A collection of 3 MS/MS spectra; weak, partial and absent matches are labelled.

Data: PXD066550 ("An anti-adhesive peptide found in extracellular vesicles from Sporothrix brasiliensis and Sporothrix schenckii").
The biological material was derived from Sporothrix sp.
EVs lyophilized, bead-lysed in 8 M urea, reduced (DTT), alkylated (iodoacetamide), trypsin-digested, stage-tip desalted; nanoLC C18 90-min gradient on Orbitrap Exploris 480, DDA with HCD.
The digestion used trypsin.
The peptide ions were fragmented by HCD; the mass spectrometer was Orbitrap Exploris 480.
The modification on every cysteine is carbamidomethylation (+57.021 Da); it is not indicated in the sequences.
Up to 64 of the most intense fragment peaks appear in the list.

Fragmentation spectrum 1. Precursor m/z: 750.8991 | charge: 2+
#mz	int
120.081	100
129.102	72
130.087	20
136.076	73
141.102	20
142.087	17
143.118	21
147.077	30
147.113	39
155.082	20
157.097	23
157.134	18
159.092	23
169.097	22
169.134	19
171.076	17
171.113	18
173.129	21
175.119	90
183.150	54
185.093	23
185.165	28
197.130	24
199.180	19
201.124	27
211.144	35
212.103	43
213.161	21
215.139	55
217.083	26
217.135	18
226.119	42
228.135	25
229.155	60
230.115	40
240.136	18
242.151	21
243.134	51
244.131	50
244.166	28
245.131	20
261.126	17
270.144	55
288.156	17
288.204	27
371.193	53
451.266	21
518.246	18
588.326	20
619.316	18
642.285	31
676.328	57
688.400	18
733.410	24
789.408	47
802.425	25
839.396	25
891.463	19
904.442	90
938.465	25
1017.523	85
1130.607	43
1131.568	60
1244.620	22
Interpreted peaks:
175.12	y1
288.20	y2
676.33	y6
789.41	y7
904.44	y8
1017.52	y9
1130.61	y10
243.13	b2
371.19	b3
215.14	a2
Interpretation: LEQLLDLGSDELR (confident, 99%)
Modifications: none | Calculated mass: 1499.7831 Da | Cleavages seen: 8 of 12 | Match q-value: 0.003 | Protein: Ribosomal protein S15 (RPS15, A0ABP0BRX5) | Termini: one end was not made by the enzyme

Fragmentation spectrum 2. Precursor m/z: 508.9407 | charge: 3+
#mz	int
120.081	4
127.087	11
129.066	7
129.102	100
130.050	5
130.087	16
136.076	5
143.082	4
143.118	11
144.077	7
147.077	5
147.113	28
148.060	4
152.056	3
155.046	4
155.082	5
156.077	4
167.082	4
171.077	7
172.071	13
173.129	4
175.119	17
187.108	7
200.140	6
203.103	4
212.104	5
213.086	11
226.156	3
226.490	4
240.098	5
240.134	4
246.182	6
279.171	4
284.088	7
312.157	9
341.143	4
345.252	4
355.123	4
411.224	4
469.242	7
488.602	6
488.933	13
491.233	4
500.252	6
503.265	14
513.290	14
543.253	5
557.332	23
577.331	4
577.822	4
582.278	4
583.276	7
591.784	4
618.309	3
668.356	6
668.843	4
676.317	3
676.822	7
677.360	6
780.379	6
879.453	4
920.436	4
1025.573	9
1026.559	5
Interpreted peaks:
147.11	y1
246.18	y2
345.25	y3
173.13	y3(2+)
557.33	y5
279.17	y5(2+)
1025.57	y9
513.29	y9(2+)
577.33	y10(2+)
677.36	y12(2+)
172.07	b1
500.25	b4
129.10	y1-H2O
130.09	y1-NH3
668.36	y12-H2O(2+)
284.09	b2-NH3
355.12	b3-NH3
582.28	b10-NH3(2+)
144.08	a1
503.27	precursor-NH3(3+)
312.16	int PDV
411.22	int PDVV
469.24	int KPNE
Interpretation: (carb)-QEAKPNEKPDVVK (likely, 80%) or other (unlikely, 20%)

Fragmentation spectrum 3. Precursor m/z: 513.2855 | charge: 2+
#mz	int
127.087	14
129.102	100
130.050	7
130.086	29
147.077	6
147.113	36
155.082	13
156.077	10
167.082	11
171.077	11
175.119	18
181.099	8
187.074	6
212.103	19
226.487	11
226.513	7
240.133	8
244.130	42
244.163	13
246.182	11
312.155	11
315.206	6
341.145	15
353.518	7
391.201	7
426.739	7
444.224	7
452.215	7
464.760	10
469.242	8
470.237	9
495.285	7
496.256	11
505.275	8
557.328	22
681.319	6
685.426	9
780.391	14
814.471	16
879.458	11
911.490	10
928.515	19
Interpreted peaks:
147.11	y1
246.18	y2
557.33	y5
685.43	y6
814.47	y7
928.52	y8
464.76	y8(2+)
212.10	b2
341.15	b3
469.24	b4
681.32	b6
780.39	b7
879.46	b8
129.10	y1-H2O
130.09	y1-NH3
911.49	y8-NH3
452.22	b4-NH3
312.16	int PDV
Interpretation: PNEKPDVVK (confident, 99%)
Modifications: none | Calculated mass: 1024.5553 Da | Cleavages seen: 7 of 8 | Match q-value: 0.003 | Protein: Ribosomal protein S15 (RPS15, A0ABP0BRX5)